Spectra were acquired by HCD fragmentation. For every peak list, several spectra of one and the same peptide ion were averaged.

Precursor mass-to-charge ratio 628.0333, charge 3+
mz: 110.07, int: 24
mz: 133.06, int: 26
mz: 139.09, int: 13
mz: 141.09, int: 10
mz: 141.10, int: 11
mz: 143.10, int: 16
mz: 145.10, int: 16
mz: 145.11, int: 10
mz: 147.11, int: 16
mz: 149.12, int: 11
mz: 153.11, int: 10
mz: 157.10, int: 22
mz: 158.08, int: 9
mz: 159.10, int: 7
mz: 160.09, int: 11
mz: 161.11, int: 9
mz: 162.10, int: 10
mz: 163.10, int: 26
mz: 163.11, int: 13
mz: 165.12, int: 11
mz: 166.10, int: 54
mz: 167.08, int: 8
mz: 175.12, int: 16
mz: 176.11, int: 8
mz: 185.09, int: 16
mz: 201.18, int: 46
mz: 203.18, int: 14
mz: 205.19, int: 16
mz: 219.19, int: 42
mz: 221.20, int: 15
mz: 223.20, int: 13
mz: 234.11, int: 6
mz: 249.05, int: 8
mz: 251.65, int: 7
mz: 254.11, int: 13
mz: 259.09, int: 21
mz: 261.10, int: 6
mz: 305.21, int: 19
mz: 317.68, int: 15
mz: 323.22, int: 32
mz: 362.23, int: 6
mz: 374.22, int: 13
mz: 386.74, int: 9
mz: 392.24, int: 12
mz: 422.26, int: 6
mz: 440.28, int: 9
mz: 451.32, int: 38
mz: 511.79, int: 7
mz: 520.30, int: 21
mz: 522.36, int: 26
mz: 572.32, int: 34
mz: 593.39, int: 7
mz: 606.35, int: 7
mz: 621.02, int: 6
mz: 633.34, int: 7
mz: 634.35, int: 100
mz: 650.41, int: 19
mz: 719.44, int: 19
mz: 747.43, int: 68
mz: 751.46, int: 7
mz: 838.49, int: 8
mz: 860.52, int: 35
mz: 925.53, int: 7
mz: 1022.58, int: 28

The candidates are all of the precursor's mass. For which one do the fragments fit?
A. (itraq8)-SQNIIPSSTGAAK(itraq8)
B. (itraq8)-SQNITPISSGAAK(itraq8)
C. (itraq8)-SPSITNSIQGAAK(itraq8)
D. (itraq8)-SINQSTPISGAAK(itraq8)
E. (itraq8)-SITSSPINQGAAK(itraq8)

Answer A: (itraq8)-SQNIIPSSTGAAK(itraq8). Looking at matched b and y ions, we get 14 for A, 8 for B, 5 for C, 6 for D and 6 for E.

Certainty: 0.99
Ions assigned: whole tag (305.21), b1+ (392.24), y1+ (451.32), y8++ (511.79), b2+ (520.30), y2+ (522.36), y3+ (593.39), a3+ (606.35), b3+ (634.35), y4+ (650.41), a4+ (719.44), b4+ (747.43), y5+ (751.46), y6+ (838.49), b5+ (860.52), y7+ (925.53), y8+ (1022.58)